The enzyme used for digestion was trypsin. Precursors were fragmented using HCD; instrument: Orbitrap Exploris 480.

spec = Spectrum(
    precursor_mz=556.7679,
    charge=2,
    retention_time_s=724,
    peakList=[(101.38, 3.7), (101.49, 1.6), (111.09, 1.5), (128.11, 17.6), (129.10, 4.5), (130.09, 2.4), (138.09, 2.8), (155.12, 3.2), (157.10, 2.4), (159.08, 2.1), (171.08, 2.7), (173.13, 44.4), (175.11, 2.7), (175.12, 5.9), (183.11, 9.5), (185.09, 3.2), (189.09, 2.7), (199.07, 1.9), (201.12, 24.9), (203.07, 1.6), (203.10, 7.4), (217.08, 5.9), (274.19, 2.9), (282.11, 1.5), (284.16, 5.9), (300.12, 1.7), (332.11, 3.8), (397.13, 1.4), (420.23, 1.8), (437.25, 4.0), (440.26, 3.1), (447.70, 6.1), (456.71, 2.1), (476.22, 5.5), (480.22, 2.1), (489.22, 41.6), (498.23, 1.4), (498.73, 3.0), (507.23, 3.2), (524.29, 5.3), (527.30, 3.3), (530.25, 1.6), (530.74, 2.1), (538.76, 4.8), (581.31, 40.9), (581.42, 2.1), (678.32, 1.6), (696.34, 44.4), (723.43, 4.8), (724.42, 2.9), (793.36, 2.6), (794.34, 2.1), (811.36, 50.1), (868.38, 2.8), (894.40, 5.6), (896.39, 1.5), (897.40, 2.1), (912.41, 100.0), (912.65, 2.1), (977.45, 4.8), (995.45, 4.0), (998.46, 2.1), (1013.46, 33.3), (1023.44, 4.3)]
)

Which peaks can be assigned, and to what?
y1 +R	175.12
y2 +V	274.19
y3 +Y	437.25
y4 +S	524.29
y5 +G	581.31
y6 +D	696.34
y7 +D	811.36
y8 +T	912.41
y8 2+	456.71
y9 +T	1013.46
y9 2+	507.23
b2 +VT	201.12
y3-NH3	420.23
y6-H2O	678.32
y7-H2O	793.36
y7-NH3	794.34
y8-H2O	894.40
y8-H2O 2+	447.70
y9-H2O	995.45
y9-H2O 2+	498.23
b2-H2O	183.11
b3-H2O	284.16
a2	173.13
internal TT-H2O	185.09
internal TD-CO	189.09
internal TD-H2O	199.07
internal TT	203.10
internal TD	217.08
internal TDD	332.11

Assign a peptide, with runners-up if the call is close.
VTTDDGSYVR, 0.99